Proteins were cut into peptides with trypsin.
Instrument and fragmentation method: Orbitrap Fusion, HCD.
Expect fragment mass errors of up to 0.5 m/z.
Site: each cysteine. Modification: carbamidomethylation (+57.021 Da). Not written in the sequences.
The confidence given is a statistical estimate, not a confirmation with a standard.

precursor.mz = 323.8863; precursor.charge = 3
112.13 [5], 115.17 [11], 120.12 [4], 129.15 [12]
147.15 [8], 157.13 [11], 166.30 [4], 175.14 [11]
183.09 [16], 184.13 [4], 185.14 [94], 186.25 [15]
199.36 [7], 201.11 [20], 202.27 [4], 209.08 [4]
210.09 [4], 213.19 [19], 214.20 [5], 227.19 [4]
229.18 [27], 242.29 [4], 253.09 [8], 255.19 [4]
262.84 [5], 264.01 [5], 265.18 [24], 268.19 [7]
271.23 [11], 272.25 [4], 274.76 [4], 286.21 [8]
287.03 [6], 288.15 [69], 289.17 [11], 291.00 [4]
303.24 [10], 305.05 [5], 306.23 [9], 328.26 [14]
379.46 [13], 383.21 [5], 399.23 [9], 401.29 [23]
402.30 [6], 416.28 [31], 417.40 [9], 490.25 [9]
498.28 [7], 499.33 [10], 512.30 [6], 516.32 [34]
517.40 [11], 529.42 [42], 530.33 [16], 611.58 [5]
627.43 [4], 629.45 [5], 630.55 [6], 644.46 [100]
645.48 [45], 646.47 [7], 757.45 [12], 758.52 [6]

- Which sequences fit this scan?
  IVLDILRK
Probability: 99%

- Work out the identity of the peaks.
  y1-H2O = 129.15, y1 = 147.15, a2 = 185.14, b2 = 213.19, y4^2+ = 265.18, y2 = 303.24, y6^2+ = 379.46, y3 = 416.28, y3 isotope = 417.40, y4 = 529.42, y4 isotope = 530.33, y5-NH3 = 627.43, y5 = 644.46, y5 isotope = 645.48, y6 = 757.45, y6 isotope = 758.52

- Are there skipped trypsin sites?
  Yes; the enzyme missed 1, after R7.

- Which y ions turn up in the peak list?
  y1, y2, y3, y4, y5 and y6.